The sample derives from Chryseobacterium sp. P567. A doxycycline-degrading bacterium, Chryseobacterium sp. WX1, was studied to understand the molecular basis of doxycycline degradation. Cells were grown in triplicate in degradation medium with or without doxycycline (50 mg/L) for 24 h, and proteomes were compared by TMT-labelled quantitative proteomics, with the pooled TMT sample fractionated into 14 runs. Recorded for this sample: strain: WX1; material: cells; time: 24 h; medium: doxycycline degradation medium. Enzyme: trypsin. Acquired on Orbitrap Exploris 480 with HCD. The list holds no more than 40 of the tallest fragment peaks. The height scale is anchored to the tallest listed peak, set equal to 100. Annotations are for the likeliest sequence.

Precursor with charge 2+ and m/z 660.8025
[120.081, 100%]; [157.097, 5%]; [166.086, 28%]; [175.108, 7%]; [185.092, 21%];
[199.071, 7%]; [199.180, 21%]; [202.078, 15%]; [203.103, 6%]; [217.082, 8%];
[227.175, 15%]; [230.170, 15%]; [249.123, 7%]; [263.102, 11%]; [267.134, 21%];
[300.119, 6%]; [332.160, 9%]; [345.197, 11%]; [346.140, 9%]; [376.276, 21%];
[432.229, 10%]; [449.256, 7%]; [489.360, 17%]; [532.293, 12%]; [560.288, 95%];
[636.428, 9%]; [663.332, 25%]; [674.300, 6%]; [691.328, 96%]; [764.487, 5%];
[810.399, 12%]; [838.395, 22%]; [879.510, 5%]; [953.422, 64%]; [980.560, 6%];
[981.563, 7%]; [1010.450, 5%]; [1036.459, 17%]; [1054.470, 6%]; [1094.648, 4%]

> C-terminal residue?
F = phenylalanine.

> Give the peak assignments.
120.081 = Imm-F; 691.328 = b4; 560.288 = b3; 953.422 = b6; 166.086 = y1; 663.332 = a4; 838.395 = b5; 267.134 = y2; 185.092 = int. TT-H2O; 1036.459 = b7-H2O; 230.170 = intact tag; 810.399 = a5; 532.293 = a3; 263.102 = int. FD; 345.197 = b1; 432.229 = b2; 217.082 = int. DT; 175.108 = int. TT-CO; 249.123 = y2-H2O; 199.071 = int. DT-H2O; 674.300 = b4-NH3; 1054.470 = b7; 203.103 = int. TT

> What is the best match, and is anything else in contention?
[+229.1629]-DSQMFDTTF (confidence 99%)

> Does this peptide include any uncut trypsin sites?
None.